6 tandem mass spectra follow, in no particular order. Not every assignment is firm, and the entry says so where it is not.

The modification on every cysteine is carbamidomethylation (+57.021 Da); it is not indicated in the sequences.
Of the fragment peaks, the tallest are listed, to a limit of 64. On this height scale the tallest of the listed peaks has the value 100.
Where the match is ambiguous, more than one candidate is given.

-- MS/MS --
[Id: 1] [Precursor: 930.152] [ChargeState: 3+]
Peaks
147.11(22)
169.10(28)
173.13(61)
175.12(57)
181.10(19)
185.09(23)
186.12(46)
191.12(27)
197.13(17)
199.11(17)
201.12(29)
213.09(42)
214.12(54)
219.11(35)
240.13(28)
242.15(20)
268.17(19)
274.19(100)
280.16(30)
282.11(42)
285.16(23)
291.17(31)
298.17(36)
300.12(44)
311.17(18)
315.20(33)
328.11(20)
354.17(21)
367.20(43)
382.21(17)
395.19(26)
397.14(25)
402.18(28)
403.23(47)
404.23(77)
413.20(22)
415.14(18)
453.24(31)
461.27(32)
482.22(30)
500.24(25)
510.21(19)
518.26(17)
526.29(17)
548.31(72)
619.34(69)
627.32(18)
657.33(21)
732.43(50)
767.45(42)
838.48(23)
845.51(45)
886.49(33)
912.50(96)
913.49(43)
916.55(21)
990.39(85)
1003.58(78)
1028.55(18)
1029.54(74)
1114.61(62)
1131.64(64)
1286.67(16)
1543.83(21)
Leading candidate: unknown

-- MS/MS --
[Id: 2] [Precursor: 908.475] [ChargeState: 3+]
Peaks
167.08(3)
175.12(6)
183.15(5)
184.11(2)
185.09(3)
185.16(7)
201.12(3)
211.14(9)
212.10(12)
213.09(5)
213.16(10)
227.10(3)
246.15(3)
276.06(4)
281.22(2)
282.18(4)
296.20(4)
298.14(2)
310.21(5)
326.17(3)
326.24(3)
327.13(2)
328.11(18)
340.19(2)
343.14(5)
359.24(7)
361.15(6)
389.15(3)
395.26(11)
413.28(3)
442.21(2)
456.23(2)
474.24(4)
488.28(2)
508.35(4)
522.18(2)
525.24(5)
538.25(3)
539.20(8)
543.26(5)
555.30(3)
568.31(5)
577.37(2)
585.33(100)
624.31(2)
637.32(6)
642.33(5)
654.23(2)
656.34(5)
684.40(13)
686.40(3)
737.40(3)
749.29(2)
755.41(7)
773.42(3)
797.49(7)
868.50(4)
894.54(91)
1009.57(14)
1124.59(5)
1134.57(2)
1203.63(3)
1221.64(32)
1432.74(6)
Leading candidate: unidentified

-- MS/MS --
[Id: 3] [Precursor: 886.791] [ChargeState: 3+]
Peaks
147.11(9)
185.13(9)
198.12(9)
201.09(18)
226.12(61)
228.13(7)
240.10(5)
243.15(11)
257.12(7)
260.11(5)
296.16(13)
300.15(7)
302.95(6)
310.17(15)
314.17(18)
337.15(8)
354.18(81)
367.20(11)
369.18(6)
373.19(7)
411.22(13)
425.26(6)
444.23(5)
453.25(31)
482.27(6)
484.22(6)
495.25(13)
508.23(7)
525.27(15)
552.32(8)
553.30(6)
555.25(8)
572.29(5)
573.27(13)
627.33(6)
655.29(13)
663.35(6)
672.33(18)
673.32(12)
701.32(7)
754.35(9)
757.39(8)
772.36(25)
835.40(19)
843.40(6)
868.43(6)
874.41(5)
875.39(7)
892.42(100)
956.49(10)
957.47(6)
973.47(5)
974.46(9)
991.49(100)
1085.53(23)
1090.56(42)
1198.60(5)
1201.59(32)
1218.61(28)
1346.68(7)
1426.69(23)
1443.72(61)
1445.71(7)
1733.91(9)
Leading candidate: none found

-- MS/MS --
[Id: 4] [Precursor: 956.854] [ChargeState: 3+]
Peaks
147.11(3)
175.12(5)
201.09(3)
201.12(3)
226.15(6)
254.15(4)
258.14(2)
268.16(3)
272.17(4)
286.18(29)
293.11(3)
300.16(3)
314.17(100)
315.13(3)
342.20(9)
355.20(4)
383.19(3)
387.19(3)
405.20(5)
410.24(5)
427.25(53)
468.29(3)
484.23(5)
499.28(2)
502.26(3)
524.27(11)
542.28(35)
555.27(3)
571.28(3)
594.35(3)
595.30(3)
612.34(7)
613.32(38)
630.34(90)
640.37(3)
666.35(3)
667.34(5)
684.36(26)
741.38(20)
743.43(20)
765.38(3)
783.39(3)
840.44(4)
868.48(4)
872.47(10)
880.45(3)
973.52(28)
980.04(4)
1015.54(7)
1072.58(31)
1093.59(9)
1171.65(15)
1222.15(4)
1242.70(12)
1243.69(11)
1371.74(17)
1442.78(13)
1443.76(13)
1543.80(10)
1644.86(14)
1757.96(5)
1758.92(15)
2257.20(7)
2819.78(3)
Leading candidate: VVDLAVEAARFGQDGRVEFLVEPVPR (prob. 30%) or another sequence or form (prob. 70%)
Interpreted peaks: 175.12 y1, 286.18 a3, 300.16 internal-DLA, 314.17 b3, 342.20 internal-LVE, 427.25 b4, 468.29 y4, 868.48 b9, 1171.65 b11

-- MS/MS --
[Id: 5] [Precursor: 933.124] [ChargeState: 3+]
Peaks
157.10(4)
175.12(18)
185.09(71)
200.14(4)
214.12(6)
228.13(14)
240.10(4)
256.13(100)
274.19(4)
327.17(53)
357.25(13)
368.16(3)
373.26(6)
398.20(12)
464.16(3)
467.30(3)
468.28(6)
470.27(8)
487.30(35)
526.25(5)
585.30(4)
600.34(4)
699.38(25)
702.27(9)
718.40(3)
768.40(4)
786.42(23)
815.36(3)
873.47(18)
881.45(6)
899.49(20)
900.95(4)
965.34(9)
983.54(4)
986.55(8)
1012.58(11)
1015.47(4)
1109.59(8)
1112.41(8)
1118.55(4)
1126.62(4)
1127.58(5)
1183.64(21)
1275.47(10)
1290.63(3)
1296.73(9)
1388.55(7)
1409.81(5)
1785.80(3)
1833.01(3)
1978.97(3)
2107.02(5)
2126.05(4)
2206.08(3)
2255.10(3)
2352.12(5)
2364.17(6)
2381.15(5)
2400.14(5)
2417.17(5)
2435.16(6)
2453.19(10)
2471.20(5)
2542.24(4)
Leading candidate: not identified

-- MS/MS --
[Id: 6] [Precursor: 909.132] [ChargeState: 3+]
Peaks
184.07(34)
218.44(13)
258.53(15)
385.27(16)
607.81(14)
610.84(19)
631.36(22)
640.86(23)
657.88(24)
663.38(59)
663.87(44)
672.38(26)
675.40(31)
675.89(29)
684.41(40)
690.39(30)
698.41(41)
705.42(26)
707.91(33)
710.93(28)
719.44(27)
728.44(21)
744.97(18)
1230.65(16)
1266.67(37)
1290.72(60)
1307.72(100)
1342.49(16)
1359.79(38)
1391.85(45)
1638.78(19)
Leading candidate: no reliable match

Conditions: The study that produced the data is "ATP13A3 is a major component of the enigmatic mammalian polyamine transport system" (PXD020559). Sampled organism(s): Cricetulus griseus. The protease here was trypsin. Data were collected on Q Exactive HF. The software merged each recognised isotope cluster into one peak at charge 1.